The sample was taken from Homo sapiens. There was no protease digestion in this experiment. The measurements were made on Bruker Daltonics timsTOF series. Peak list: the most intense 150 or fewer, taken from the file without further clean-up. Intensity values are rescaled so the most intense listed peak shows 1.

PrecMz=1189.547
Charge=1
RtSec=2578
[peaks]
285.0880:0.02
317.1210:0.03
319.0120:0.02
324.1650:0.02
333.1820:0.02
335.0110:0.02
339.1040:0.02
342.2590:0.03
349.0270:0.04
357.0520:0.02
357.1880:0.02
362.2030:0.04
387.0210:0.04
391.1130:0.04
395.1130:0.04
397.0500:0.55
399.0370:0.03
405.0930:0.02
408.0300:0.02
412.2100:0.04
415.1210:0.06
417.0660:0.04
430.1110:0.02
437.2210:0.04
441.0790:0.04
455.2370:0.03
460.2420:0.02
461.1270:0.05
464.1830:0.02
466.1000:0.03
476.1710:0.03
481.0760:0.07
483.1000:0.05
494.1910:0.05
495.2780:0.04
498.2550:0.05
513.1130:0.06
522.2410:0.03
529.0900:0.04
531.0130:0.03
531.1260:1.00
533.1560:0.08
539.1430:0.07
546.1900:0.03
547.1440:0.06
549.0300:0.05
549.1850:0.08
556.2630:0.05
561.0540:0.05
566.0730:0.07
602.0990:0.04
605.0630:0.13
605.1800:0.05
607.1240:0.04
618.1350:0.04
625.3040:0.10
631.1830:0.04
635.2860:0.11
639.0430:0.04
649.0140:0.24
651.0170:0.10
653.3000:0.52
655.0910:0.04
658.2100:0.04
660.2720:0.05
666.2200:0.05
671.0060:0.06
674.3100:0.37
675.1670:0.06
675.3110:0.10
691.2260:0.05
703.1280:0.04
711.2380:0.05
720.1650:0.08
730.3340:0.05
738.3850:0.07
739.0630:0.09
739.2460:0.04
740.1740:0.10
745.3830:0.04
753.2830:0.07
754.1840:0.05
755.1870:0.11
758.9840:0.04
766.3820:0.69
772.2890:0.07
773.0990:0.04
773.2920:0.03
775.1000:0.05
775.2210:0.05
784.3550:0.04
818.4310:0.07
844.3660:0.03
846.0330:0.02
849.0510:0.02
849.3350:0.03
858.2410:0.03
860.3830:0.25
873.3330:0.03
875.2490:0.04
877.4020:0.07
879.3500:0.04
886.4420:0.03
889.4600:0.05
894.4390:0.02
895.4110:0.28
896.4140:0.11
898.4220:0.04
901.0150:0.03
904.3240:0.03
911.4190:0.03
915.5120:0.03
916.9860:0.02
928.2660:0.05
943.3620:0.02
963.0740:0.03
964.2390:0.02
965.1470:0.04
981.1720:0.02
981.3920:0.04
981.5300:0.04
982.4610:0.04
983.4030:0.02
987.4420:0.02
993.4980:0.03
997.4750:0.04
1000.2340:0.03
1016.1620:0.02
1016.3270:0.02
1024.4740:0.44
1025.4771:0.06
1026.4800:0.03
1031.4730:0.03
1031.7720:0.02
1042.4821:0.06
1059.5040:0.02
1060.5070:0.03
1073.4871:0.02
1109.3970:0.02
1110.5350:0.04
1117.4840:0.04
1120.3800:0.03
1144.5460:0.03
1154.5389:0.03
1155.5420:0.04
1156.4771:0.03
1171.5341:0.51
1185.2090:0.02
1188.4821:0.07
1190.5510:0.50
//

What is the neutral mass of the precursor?
Applying (m/z − 1.00728) × 1 yields 1188.540 Da.

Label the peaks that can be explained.
* 674.31 = y5
* 860.38 = y6 +W
* 1060.51 = y8 +TV
* 653.30 = b5
* 766.38 = b6 +L
* 895.41 = b7 +E
* 1024.47 = b8 +E
* 1042.48 = y8-H2O
* 635.29 = b5-H2O
* 877.40 = b7-H2O
* 625.30 = a5
* 738.39 = a6
* 1171.53 = precursor-H2O
* 437.22 = internal WHL
* 675.31 = y5 isotope
* 896.41 = b7 isotope
* 1025.48 = b8 isotope
* 1026.48 = b8 2nd isotope

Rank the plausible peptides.
1. ETVWHLEEF	almost certain, 99%

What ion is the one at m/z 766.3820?
The signal at m/z 766.3820 corresponds to b6, namely the first 6 residues (ETVWHL), charge 1+.

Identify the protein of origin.
HLA class II histocompatibility antigen, DP alpha 1 chain (HLA-DPA1, P20036), residues 71 to 79.

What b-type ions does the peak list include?
b5, b6, b7 and b8.